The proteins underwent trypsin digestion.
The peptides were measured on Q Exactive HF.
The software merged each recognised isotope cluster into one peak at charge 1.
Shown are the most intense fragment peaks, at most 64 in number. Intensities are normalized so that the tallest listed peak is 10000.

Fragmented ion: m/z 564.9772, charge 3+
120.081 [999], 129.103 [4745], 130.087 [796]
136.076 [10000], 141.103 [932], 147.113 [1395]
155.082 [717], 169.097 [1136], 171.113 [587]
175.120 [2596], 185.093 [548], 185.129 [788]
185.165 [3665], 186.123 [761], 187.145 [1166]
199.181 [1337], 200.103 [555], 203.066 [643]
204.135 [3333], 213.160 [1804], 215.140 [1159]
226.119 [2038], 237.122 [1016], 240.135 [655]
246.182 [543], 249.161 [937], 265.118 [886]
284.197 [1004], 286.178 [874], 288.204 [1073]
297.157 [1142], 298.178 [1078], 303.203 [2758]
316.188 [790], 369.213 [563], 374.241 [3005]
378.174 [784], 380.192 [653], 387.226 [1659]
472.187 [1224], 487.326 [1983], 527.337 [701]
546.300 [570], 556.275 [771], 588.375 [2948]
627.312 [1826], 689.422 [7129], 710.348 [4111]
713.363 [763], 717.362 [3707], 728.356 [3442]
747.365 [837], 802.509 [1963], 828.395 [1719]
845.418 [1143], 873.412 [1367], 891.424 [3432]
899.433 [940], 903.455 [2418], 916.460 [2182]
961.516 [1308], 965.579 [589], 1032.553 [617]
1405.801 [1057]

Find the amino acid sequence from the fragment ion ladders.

Neutral precursor mass: 1691.910 Da, from m/z 564.9772 at charge 3+.

y ladder as read from the C-terminus, with water plus a proton (19.018) as the base:
y1 147.113: +128.095 = K
y2 204.135: +57.022 = G
y3 303.203: +99.068 = V
y4 374.241: +71.038 = A
y5 487.326: +113.085 = L/I
y6 588.375: +101.049 = T
y7 689.422: +101.047 = T
y8 802.509: +113.087 = L/I
y9 965.579: +163.070 = Y
Final y -> MH+: 727.34 = a gap, not read here

b series read N-terminus first; origin at a proton (1.007):
b2 203.066: +202.059 = a gap, perhaps A + M, or D + S
b(n) 556.275: +353.209 = a gap, not read here
b(n) 627.312: +71.037 = A
b(n) 728.356: +101.044 = T
b(n) 891.424: +163.068 = Y

Together the steps give {202.059}{353.209}ATYLTTLAVGK, with each open stretch written as its mass. Read L as L or I.

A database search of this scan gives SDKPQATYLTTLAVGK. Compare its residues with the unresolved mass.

The gap of 202.059 is SD, calculated 202.059.
The gap of 353.209 is KPQ, calculated 353.206.
The peptide's calculated mass is 1691.909 Da.

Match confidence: very strong
What each peak is: 129.103 is y1-H2O, 130.087 is y1-NH3, 136.076 is immonium Y, 147.113 is y1, 171.113 is internal-AV, 185.129 is internal-LA, 186.123 is y2-H2O, 187.145 is internal-LT-CO, 200.103 is internal-QA, 203.066 is b2, 204.135 is y2, 215.140 is internal-LT, 226.119 is internal-PQ, 237.122 is internal-TY-CO, 265.118 is internal-TY, 284.197 is internal-LAV, 286.178 is y3-NH3, 297.157 is internal-PQA, 298.178 is internal-LTT-H2O, 303.203 is y3, 316.188 is internal-LTT, 374.241 is y4, 387.226 is internal-TTLA, 487.326 is y5, 556.275 is b5, 588.375 is y6, 627.312 is b6, 689.422 is y7, 710.348 is b7-H2O, 728.356 is b7, 802.509 is y8, 873.412 is b8-H2O, 891.424 is b8, 965.579 is y9